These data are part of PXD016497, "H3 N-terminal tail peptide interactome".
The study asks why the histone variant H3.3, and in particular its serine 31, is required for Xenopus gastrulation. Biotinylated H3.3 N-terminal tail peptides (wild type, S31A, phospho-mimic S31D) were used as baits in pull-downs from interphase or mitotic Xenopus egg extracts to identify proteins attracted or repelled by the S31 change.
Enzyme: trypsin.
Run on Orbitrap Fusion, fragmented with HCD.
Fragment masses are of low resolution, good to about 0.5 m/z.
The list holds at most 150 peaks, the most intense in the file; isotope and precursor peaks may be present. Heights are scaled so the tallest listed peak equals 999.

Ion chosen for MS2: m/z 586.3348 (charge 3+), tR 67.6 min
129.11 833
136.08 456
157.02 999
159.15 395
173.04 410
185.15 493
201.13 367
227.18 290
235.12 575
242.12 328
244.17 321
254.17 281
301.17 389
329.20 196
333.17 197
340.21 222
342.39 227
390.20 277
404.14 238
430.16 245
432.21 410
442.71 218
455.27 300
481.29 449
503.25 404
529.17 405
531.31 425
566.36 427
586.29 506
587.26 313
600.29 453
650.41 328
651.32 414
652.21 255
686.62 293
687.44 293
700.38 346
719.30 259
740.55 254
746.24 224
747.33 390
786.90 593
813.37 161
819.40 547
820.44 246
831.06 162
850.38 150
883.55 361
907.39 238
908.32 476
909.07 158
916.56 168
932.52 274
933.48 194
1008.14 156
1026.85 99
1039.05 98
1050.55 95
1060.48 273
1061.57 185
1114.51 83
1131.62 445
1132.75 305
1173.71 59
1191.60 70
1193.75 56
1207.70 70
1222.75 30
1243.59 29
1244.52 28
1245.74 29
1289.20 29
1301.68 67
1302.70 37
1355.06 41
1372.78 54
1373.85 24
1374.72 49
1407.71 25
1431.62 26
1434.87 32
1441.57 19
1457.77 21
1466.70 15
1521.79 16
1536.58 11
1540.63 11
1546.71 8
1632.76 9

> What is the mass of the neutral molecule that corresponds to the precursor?
The calculation (m/z − 1.00728) × 3 returns 1755.983 Da.

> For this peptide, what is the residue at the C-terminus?
That is lysine (K).

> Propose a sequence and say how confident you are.
#1 ALSLAGIAQISNDISRK, confident

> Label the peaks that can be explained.
* 390.20 = y3
* 503.25 = y4
* 819.40 = y7
* 932.52 = y8
* 1060.48 = y9
* 1131.62 = y10
* 566.36 = y10 2+
* 1301.68 = y12
* 651.32 = y12 2+
* 1372.78 = y13
* 786.90 = y15 2+
* 185.15 = b2
* 129.11 = y1-H2O
* 1114.51 = y10-NH3
* 254.17 = b3-H2O
* 340.21 = b8-H2O 2+
* 404.14 = b9-H2O 2+
* 157.02 = a2
* 244.17 = a3
* 820.44 = y7 13C
* 933.48 = y8 13C
* 1061.57 = y9 13C
* 1132.75 = y10 13C
* 1302.70 = y12 13C
* 1373.85 = y13 13C

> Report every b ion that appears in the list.
b2.